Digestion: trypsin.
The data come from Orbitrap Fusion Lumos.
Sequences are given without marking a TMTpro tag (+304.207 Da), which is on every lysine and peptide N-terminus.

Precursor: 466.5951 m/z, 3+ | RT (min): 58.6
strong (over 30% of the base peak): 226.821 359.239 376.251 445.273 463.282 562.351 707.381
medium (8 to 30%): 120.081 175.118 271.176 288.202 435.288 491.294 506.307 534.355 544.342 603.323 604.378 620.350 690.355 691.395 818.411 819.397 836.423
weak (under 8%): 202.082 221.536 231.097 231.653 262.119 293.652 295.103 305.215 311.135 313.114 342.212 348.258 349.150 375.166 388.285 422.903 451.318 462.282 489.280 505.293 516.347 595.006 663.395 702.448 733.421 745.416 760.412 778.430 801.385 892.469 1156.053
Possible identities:
#1 ASVESNFALR, 0.99
Precursor error: -0.0 ppm
Backbone bonds with an ion: 9 of 9
Measured neutral mass: 1396.763 Da
Peaks accounted for: 175.118 y1, 288.202 y2, 359.239 y3, 506.307 y4, 620.350 y5, 707.381 y6, 836.423 y7, 376.251 b1, 463.282 b2, 562.351 b3, 691.395 b4, 778.430 b5, 892.469 b6, 271.176 y2-17, 342.212 y3-17, 489.280 y4-17, 603.323 y5-17, 690.355 y6-17, 818.411 y7-18, 819.397 y7-17, 445.273 b2-18, 544.342 b3-18, 760.412 b5-18, 348.258 a1, 435.288 a2, 534.355 a3, 663.395 a4, 202.082 SN internal, 262.119 NF internal, 349.150 SNF internal, 120.081 Imm-F, 305.215 cleaved tag